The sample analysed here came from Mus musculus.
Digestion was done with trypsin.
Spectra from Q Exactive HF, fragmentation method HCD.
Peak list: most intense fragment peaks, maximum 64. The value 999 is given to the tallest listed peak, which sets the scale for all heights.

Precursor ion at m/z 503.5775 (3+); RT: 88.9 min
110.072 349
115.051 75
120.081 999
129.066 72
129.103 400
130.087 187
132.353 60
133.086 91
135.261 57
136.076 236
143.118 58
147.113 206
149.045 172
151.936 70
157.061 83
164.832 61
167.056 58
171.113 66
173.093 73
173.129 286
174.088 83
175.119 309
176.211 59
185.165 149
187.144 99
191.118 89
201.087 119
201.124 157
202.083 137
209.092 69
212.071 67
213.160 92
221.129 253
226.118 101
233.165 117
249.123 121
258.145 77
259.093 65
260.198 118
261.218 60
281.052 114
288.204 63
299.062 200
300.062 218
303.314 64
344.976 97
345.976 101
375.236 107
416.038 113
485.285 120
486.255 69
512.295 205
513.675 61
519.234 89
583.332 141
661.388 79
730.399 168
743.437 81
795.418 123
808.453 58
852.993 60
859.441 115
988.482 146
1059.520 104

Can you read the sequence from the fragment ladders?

A precursor at m/z 503.5775 with charge 3+ means a neutral mass of 1507.711 Da.

y series read C-terminus first; origin at water plus a proton (19.018):
y1 175.119: +156.101 = R
y2 288.204: +113.085 = L/I
y3 375.236: +87.032 = S
y4 512.295: +137.059 = H
y5 583.332: +71.037 = A
y6 730.399: +147.067 = F
y7 859.441: +129.042 = E
y8 988.482: +129.041 = E
y9 1059.520: +71.038 = A
Spacing between the final y ion and MH+: 449.20 = an unresolved gap

What the steps support is (449.20 Da)AEEFAHSLR; they leave the rest open. Each L may be isoleucine.

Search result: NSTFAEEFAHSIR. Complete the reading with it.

Gap 449.20 -> NSTF (449.191)
Total: 1507.706 Da calculated, 1507.711 Da from the precursor.

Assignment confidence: confident, 99%
Peak identities: y1 (175.119), y2 (288.204), y3 (375.236), y4 (512.295), y5 (583.332), y6 (730.399), y7 (859.441), y8 (988.482), y9 (1059.520), b2 (202.083), a2 (174.088), imm H (110.072), imm F (120.081)